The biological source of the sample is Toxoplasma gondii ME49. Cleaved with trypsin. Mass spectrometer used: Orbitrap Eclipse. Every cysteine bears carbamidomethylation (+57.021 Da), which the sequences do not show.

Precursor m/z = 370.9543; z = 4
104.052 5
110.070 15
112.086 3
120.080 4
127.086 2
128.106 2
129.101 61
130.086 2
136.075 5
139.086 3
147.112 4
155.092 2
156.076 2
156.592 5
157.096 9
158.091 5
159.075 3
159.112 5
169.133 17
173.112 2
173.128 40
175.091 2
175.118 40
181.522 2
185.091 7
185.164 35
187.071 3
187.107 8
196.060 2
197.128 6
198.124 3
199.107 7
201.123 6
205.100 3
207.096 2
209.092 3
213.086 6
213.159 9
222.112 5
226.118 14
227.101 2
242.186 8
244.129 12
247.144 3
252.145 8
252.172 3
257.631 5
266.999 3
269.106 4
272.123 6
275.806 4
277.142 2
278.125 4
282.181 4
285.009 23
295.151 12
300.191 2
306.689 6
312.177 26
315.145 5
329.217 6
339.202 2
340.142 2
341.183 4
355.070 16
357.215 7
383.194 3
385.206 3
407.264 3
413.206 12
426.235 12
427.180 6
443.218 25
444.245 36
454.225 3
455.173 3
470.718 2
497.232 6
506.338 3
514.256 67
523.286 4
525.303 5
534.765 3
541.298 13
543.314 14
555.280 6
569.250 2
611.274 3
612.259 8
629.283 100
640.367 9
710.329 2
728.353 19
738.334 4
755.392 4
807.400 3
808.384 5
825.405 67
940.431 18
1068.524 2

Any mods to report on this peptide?
No, none to report.

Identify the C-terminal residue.
That is arginine (R).

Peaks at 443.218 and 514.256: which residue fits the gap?
The spacing of 71.038 matches alanine (A), whose residue mass is 71.037.

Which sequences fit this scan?
- IVSLKDPVDAMHR, probability 0.99

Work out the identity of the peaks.
- 104.052: Imm-M
- 110.070: Imm-H
- 112.086: Imm-R-NH3
- 156.592: y2++
- 158.091: y1-NH3
- 159.075: int(DA-CO)
- 159.112: int(VS-CO)
- 169.133: int(PV-CO)
- 173.128: int(SL-CO)
- 175.118: y1
- 185.091: int(DP-CO)
- 185.164: a2
- 187.071: int(DA)
- 187.107: int(VS)
- 197.128: int(PV)
- 201.123: int(SL)
- 213.086: int(DP)
- 213.159: b2
- 222.112: y3++
- 242.186: int(LK)
- 244.129: int(KD)
- 257.631: y4++
- 269.106: int(MH)
- 275.806: y7+++
- 282.181: b3-H2O
- 295.151: y2-NH3
- 300.191: b3
- 312.177: y2
- 315.145: y5++
- 329.217: int(SLK)
- 340.142: int(AMH)
- 341.183: int(KDP)
- 357.215: int(LKD)
- 383.194: int(PVDA)
- 413.206: y7++
- 427.180: int(DPVD)
- 443.218: y3
- 444.245: int(SLKD)
- 455.173: int(DAMH)
- 470.718: y8++
- 497.232: y4-NH3
- 514.256: y4
- 534.765: y9++
- 611.274: y5-H2O
- 612.259: y5-NH3
- 629.283: y5
- 710.329: y6-H2O
- 728.353: y6
- 807.400: y7-H2O
- 808.384: y7-NH3
- 825.405: y7
- 940.431: y8
- 1068.524: y9

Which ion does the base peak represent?
At m/z 629.283: y5, corresponding to the last 5 residues (DAMHR), charge 1+.